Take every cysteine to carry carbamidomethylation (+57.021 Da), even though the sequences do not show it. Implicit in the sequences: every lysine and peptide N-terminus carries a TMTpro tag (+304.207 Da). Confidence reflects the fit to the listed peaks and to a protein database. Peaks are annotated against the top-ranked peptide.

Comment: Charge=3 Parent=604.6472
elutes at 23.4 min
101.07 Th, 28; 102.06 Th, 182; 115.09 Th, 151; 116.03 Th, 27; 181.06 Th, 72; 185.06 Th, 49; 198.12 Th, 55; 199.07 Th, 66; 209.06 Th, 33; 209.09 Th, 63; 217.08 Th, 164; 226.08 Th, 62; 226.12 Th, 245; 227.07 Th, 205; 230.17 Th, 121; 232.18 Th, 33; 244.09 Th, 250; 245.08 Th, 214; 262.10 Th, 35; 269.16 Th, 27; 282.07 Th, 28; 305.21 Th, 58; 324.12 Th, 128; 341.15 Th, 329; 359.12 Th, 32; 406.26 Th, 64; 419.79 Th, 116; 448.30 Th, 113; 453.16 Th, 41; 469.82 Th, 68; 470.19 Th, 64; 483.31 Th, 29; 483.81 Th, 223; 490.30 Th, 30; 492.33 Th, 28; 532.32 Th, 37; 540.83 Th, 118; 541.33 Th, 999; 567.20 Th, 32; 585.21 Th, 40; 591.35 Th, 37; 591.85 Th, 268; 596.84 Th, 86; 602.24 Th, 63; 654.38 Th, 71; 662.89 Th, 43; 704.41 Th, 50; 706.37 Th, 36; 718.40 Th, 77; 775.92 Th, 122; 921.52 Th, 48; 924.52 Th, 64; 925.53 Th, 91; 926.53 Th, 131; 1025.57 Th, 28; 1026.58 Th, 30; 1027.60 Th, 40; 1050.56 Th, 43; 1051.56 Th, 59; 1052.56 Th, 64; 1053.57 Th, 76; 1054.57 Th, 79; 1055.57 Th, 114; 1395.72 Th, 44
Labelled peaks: {"262.10": "y2 +EN", "602.24": "y5 +PQD", "406.26": "b1 +T", "419.79": "b2 2+ +K", "448.30": "b3 2+ +G", "483.81": "b4 2+ +A", "541.33": "b5 2+ +D", "654.38": "b7 2+ +EP", "718.40": "b8 2+ +Q", "775.92": "b9 2+ +D", "116.03": "y1-NH3", "244.09": "y2-H2O", "245.08": "y2-NH3", "359.12": "y3-H2O", "585.21": "y5-NH3", "532.32": "b5-H2O 2+", "596.84": "b6-H2O 2+", "341.15": "internal PQD", "470.19": "internal DEPQ", "101.07": "imm(Q)", "102.06": "imm(E)", "305.21": "whole tag"}
Best candidate: TKGADEPQDEN (99%)
Modifications: only the fixed ones
Precursor mass error: +0.2 ppm
Matched intensity: 50%
Cleavages seen: 9 of 10
Order not fixed by the main ion series: E10-N11

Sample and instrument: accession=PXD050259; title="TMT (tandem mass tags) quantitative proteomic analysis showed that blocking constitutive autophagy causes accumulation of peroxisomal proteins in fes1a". Organism: Arabidopsis thaliana. Conditions of this sample: material: seedlings; medium: MS solid medium. Proteolysis was carried out with trypsin. Instrument: Q Exactive HF (fragmentation by HCD).